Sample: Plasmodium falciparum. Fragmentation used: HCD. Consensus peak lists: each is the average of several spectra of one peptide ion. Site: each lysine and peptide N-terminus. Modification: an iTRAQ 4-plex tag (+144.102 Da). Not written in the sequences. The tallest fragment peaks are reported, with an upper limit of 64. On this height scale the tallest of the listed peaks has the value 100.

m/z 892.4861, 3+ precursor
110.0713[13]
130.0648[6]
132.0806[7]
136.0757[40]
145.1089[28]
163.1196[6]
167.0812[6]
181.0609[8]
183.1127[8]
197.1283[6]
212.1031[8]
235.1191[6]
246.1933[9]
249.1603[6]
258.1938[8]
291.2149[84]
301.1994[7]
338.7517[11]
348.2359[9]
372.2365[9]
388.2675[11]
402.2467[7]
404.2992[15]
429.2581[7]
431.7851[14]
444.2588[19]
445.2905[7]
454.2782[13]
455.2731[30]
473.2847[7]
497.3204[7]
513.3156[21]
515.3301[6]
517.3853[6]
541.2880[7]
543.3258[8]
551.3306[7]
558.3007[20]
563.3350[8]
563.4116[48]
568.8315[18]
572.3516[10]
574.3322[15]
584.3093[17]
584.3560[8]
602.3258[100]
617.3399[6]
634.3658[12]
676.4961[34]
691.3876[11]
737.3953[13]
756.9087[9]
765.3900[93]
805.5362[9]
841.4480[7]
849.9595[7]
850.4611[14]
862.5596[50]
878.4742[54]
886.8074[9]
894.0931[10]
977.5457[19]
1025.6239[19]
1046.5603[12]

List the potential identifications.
{"LNTEYLVSVMNNQYGELKK": "99%"}

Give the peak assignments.
291.2149  y1
563.4116  y2
676.4961  y3
338.7517  y3 2+
805.5362  y4
862.5596  y5
431.7851  y5 2+
1025.6239  y6
513.3156  y6 2+
634.3658  y8 2+
691.3876  y9 2+
756.9087  y10 2+
849.9595  y12 2+
258.1938  b1
372.2365  b2
473.2847  b3
602.3258  b4
765.3900  b5
878.4742  b6
977.5457  b7
568.8315  y7-NH3 2+
841.4480  y12-NH3 2+
455.2731  b3-H2O
1046.5603  b8-H2O
445.2905  a3
574.3322  a4
737.3953  a5
886.8074  p-NH3 3+
497.3204  internal-ELK-H2O
515.3301  internal-ELK
572.3516  internal-GELK
136.0757  immonium Y
145.1089  cleaved tag
850.4611  y12 2+ 13C